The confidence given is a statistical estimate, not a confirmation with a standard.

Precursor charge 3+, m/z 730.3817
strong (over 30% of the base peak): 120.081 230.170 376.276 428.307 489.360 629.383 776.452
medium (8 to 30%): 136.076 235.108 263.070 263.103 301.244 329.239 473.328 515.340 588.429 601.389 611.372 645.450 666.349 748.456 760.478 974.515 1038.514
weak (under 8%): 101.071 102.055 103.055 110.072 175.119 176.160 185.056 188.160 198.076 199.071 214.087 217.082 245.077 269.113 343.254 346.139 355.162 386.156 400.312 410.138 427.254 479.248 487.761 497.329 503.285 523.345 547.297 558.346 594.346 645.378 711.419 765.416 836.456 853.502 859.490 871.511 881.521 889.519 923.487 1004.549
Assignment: (tmt)-VVSNFM(ox)DFDEN(deam)GVLK(tmt)
Reliability: high, 99%
Formula: C92[13C]8H155N19[15N]2O31S | Monoisotopic mass: 2188.1128 Da | Precursor error: +4.8 ppm | Intensity explained: 81% | Order taken from the database: none
Peak identities: imm E (102.055), imm F (120.081), int DE-CO (217.082), whole tag (230.170), int DF-CO (235.108), int DE (245.077), int M(ox)D (263.070), int DF (263.103), a1 (301.244), b1 (329.239), y1 (376.276), a2 (400.312), int FM(ox)D (410.138), b2 (428.307), y2 (489.360), b3-H2O (497.329), b3 (515.340), y3 (588.429), a4 (601.389), b4-H2O (611.372), b4 (629.383), y4 (645.450), a5 (748.456), y5 (760.478), b5 (776.452), b6-CH4SO (859.490), y6-H2O (871.511), y6 (889.519), b6 (923.487), b7-CH4SO (974.515), y7 (1004.549), b7 (1038.514)

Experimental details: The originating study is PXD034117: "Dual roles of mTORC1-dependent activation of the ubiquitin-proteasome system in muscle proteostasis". The sample material stems from Mus musculus. Digest: trypsin. Instrument used: Q Exactive HF.